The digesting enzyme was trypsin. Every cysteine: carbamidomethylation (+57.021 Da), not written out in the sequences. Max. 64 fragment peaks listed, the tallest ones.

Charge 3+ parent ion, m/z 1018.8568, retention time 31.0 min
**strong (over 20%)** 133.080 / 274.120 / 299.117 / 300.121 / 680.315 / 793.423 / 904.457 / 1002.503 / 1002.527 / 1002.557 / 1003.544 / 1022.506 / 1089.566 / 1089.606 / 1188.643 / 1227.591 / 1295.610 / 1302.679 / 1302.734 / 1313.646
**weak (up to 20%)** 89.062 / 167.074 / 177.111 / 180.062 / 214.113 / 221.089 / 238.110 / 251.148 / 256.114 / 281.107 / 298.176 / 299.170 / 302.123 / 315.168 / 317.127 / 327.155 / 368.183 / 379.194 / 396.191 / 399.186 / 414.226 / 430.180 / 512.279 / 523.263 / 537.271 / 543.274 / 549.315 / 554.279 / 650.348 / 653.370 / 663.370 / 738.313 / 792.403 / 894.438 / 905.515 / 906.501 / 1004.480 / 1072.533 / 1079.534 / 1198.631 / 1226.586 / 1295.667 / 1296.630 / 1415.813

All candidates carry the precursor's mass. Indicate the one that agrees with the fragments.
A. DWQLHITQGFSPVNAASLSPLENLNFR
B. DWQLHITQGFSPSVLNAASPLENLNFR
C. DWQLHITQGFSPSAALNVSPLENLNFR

DWQLHITQGFSPSAALNVSPLENLNFR (C). Count of matched b and y ions: 16 for A, 16 for B and 19 for C.

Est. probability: 99%
Peak labels:
m/z 549.315: y4
m/z 663.370: y5 +N
m/z 792.403: y6 +E
m/z 905.515: y7 +L
m/z 1002.527: y8 +P
m/z 1089.566: y9 +S
m/z 1188.643: y10 +V
m/z 1302.679: y11 +N
m/z 1415.813: y12 +L
m/z 302.123: b2 +DW
m/z 430.180: b3 +Q
m/z 543.274: b4 +L
m/z 680.315: b5 +H
m/z 793.423: b6 +I
m/z 894.438: b7 +T
m/z 1022.506: b8 +Q
m/z 1079.534: b9 +G
m/z 1226.586: b10 +F
m/z 1313.646: b11 +S
m/z 1072.533: y9-NH3
m/z 906.501: y17-NH3²⁺
m/z 1004.480: b8-H2O
m/z 1295.610: b11-H2O
m/z 1296.630: b11-NH3
m/z 274.120: a2
m/z 251.148: int LH
m/z 298.176: int SPL
m/z 299.170: int ALN
m/z 1003.544: y8 13C